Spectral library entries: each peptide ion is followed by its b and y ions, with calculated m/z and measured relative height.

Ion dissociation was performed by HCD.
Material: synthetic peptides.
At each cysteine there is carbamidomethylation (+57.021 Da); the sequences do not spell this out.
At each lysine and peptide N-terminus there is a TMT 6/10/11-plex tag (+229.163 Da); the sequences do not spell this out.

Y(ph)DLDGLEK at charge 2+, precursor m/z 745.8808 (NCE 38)
376.28 (81.0) y_1
473.20 (25.0) b_1
505.32 (28.0) y_2
588.23 (75.0) b_2
618.40 (11.0) y_3
675.42 (93.0) y_4
701.31 (13.0) b_3
790.45 (18.0) y_5
816.34 (100.0) b_4
873.36 (16.0) b_5
903.53 (32.0) y_6
986.44 (20.0) b_6
1018.56 (11.0) y_7
1115.49 (25.0) b_7

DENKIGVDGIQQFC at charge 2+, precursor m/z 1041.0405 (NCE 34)
179.05 (35.0) y_1
326.12 (25.0) y_2
345.20 (15.0) b_1
454.18 (3.0) y_3
474.24 (8.0) b_2
582.23 (2.0) y_4
588.28 (5.0) b_3
607.86 (13.0) b_7²⁺
665.37 (100.0) b_8²⁺
693.89 (49.0) b_9²⁺
750.43 (29.0) b_10²⁺
814.46 (46.0) b_11²⁺
878.49 (30.0) b_12²⁺
945.54 (12.0) b_4
952.02 (6.0) b_13²⁺
1058.62 (9.0) b_5
1115.65 (6.0) b_6
1214.71 (4.0) b_7
1329.74 (11.0) b_8
1386.76 (6.0) b_9
1499.85 (4.0) b_10
1627.91 (2.0) b_11

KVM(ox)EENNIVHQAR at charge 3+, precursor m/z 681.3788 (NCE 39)
175.12 (100.0) y_1
246.16 (22.2) y_2
256.14 (12.5) y_4²⁺
294.22 (30.6) b_1²⁺
305.67 (4.2) y_5²⁺
343.75 (29.2) b_2²⁺
374.21 (29.2) y_3
417.27 (5.6) b_3²⁺
481.79 (6.9) b_4²⁺
511.27 (58.3) y_4
546.31 (13.9) b_5²⁺
587.43 (12.5) b_1
603.33 (12.5) b_6²⁺
610.34 (80.6) y_5
686.50 (6.9) b_2
716.90 (29.2) b_8²⁺
723.43 (22.2) y_6
766.43 (16.7) b_9²⁺
837.47 (19.4) y_7
951.51 (19.4) y_8
1080.55 (11.1) y_9
1209.60 (13.9) y_10

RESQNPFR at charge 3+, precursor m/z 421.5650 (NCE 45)
175.12 (100.0) y_1
193.64 (8.0) b_1²⁺
210.12 (4.0) y_3²⁺
258.16 (4.0) b_2²⁺
301.68 (6.0) b_3²⁺
322.19 (12.0) y_2
365.71 (8.0) b_4²⁺
386.27 (5.0) b_1
419.24 (20.0) y_3
422.73 (13.0) b_5²⁺
533.28 (4.0) y_4
602.35 (9.0) b_3
661.34 (2.0) y_5
748.37 (3.0) y_6
844.45 (3.0) b_5
877.42 (2.0) y_7

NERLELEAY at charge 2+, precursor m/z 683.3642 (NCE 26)
182.08 (14.0) y_1
253.12 (16.0) y_2
344.21 (4.0) b_1
371.72 (2.0) b_4²⁺
382.16 (2.0) y_3
436.25 (24.0) b_5²⁺
473.26 (8.0) b_2
492.79 (10.0) b_6²⁺
557.31 (98.0) b_7²⁺
592.83 (100.0) b_8²⁺
629.36 (4.0) b_3
742.44 (2.0) b_4
871.48 (5.0) b_5
893.47 (10.0) y_7
984.57 (5.0) b_6
1022.52 (4.0) y_8
1113.61 (14.0) b_7
1184.65 (8.0) b_8

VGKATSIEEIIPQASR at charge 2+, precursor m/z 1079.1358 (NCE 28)
175.12 (29.0) y_1
262.15 (9.0) y_2
329.24 (34.0) b_1
333.19 (7.0) y_3
386.26 (8.0) b_2
461.25 (3.0) y_4
558.30 (100.0) y_5
622.88 (5.0) b_8²⁺
671.38 (22.0) y_6
687.41 (36.0) b_9²⁺
743.52 (29.0) b_3
743.95 (38.0) b_10²⁺
784.47 (31.0) y_7
800.49 (31.0) b_11²⁺
814.56 (18.0) b_4
886.51 (8.0) y_14²⁺
913.05 (4.0) b_13²⁺
913.51 (30.0) y_8
915.02 (40.0) y_15²⁺
1042.55 (17.0) y_9
1115.72 (15.0) b_7
1155.64 (10.0) y_10
1242.67 (18.0) y_11
1244.76 (26.0) b_8
1343.72 (21.0) y_12
1373.80 (38.0) b_9
1414.75 (28.0) y_13
1486.89 (39.0) b_10
1599.97 (59.0) b_11
1772.01 (3.0) y_14
1829.03 (20.0) y_15
1983.15 (10.0) b_15

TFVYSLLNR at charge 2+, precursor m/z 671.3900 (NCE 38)
175.12 (100.0) y_1
289.16 (13.0) y_2
331.22 (60.0) b_1
402.25 (10.0) y_3
478.29 (55.0) b_2
515.33 (9.0) y_4
577.35 (69.0) b_3
602.36 (19.0) y_5
740.42 (40.0) b_4
765.43 (34.0) y_6
827.45 (67.0) b_5
864.49 (24.0) y_7
940.53 (37.0) b_6
1011.56 (38.0) y_8
1053.62 (14.0) b_7
1167.66 (16.0) b_8

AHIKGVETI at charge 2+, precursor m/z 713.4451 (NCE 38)
132.10 (3.0) y_1
233.15 (4.0) y_2
301.21 (50.0) b_1
438.27 (55.0) b_2
454.81 (44.0) b_4²⁺
483.32 (46.0) b_5²⁺
532.85 (60.0) b_6²⁺
551.35 (33.0) b_3
563.35 (14.0) y_8²⁺
597.37 (100.0) b_7²⁺
647.90 (30.0) b_8²⁺
875.54 (45.0) y_6
965.63 (2.0) b_5
988.62 (21.0) y_7
1125.68 (22.0) y_8

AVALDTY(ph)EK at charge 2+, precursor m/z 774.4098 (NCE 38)
301.21 (100.0) b_1
376.28 (53.0) y_1
400.28 (80.0) b_2
471.31 (75.0) b_3
505.32 (19.0) y_2
584.40 (31.0) b_4
699.42 (66.0) b_5
748.35 (11.0) y_3
800.47 (11.0) b_6
849.40 (44.0) y_4
964.42 (24.0) y_5
1043.50 (4.0) b_7
1077.51 (15.0) y_6
1148.54 (22.0) y_7
1172.54 (8.0) b_8
1247.61 (11.0) y_8